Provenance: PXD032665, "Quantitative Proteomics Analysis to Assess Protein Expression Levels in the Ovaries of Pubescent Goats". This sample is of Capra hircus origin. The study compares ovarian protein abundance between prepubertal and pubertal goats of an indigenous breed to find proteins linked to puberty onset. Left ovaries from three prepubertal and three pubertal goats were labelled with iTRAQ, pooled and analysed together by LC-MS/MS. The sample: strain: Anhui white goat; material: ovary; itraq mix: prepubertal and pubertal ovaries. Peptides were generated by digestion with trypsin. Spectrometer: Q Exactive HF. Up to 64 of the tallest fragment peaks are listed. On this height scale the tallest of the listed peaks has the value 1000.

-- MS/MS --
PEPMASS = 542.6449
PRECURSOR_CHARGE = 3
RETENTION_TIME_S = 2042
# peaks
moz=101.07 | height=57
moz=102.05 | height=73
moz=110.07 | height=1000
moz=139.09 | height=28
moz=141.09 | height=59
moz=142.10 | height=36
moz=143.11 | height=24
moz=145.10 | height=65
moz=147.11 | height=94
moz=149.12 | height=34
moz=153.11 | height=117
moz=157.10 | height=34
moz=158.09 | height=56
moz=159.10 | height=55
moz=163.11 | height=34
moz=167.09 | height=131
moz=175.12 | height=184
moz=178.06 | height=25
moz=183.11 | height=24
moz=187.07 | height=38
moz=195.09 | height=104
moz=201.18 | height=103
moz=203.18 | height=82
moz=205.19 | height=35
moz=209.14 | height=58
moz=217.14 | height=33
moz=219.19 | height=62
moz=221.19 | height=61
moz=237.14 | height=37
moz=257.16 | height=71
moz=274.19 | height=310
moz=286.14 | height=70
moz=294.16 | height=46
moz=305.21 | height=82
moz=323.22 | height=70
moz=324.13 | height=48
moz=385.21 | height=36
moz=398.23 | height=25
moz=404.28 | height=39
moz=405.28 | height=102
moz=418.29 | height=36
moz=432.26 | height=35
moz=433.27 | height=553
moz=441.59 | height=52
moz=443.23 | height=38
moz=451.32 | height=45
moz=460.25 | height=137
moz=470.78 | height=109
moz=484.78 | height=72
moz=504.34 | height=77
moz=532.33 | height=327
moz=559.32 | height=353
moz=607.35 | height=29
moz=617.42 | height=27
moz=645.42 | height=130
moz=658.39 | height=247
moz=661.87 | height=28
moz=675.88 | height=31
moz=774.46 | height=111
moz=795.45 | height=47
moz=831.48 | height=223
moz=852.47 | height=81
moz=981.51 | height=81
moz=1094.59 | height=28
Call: [iTRAQ8plex]-QVLEGHVVGEVR (confidence 99%)
Modified residues: an iTRAQ 8-plex tag on the N-terminus | Elemental formula: C64[13C]7H120N21[15N]O21 | Theoretical neutral mass: 1624.9204 Da | Error: -4.6 ppm | Intensity explained: 77% | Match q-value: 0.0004 | Observed mass: 1624.913 Da
Marked peaks:
mz,ion
175.12,y1 +R
274.19,y2 +V
460.25,y4 +GE
559.32,y5 +V
658.39,y6 +V
795.45,y7 +H
398.23,y7^2
852.47,y8 +G
981.51,y9 +E
1094.59,y10 +L
433.27,b1 +[iTRAQ8plex]-Q
532.33,b2 +V
645.42,b3 +L
774.46,b4 +E
831.48,b5 +G
484.78,b6^2 +H
158.09,y1-17
257.16,y2-17
443.23,y4-17
405.28,a1
504.34,a2
617.42,a3
157.10,int(VG)
167.09,int(GH-28)
187.07,int(EG)
195.09,int(GH)
209.14,int(HV-28)
237.14,int(HV)
286.14,int(VGE)
294.16,int(GHV)
324.13,int(EGH)
385.21,int(VVGE)
101.07,imm. Q
102.05,imm. E
110.07,imm. H